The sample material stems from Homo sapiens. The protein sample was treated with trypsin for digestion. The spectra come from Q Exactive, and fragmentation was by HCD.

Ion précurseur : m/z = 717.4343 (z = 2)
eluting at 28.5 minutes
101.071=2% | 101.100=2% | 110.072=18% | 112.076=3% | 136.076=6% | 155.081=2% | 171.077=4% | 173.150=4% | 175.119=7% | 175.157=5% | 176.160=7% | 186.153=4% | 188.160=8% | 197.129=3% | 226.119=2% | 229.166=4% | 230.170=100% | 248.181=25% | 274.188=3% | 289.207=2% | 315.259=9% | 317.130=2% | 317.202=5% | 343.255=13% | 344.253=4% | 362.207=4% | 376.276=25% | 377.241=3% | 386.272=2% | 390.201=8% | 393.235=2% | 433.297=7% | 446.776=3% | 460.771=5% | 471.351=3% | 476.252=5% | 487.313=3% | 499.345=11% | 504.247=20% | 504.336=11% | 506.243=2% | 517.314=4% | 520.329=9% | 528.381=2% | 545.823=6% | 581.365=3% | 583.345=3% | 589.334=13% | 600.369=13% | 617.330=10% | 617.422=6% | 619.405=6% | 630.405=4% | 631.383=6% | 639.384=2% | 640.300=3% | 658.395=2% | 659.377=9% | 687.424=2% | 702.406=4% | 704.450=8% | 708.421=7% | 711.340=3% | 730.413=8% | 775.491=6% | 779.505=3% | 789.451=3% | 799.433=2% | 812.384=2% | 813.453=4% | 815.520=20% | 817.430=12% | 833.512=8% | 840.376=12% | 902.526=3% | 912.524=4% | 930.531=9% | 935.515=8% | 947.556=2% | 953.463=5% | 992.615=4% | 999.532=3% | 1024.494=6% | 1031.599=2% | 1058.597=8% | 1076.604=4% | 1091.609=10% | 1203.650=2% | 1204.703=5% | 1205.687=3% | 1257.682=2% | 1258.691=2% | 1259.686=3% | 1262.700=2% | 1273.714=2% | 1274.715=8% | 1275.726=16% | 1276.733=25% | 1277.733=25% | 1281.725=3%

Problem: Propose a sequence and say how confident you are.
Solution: [TMT6plex]-LRC[Carbamidomethyl]ASIQK[TMT6plex] [99%]

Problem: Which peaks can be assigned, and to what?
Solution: 376.276 y1+, 504.336 y2+, 617.422 y3+, 704.450 y4+, 775.491 y5+, 935.515 y6+, 1091.609 y7+, 343.255 b1+, 659.377 b3+, 730.413 b4+, 930.531 b6+, 1058.597 b7+, 487.313 y2-NH3+, 687.424 y4-NH3+, 799.433 b5-H2O+, 912.524 b6-H2O+, 315.259 a1+, 471.351 a2+, 631.383 a3+, 708.421 precursor-H2O++, 101.071 Q immonium, 230.170 intact tag